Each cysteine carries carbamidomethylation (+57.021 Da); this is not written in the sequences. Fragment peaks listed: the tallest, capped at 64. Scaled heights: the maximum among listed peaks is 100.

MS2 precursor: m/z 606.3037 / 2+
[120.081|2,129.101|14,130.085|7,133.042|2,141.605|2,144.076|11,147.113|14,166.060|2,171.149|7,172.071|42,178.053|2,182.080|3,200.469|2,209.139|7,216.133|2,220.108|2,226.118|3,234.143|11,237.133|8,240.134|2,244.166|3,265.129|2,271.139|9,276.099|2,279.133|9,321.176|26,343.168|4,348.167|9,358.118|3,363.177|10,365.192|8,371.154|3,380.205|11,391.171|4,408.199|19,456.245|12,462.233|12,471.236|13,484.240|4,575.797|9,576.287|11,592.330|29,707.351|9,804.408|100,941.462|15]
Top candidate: [Carbamyl]-QVHPDTGISSK (probable, 90%)
Modifications: carbamylation on the N-terminus
Calculated mass: 1210.5942 Da
Precursor error: -1.1 ppm
Matched intensity: 77%
Bonds covered: 8 of 10
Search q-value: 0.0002
Stretches of unproven order: T6-I8
Assignments: y1-H2O = 129.10 | y1-NH3 = 130.09 | a1 = 144.08 | y1 = 147.11 | b1 = 172.07 | int VH-CO = 209.14 | y2-H2O = 216.13 | y2 = 234.14 | int VH = 237.13 | b2 = 271.14 | y3 = 321.18 | int PDTG = 371.15 | a3 = 380.21 | b3-NH3 = 391.17 | b3 = 408.20 | y9-H2O 2+ = 462.23 | y9 2+ = 471.24 | int PDTGI = 484.24 | y6 = 592.33 | y7 = 707.35 | y8 = 804.41 | y9 = 941.46

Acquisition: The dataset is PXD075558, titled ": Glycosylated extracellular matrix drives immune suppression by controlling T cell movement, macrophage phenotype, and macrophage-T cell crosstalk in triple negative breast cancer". Taxon: Homo sapiens. Cleavage enzyme: trypsin. Instrument used: Q Exactive.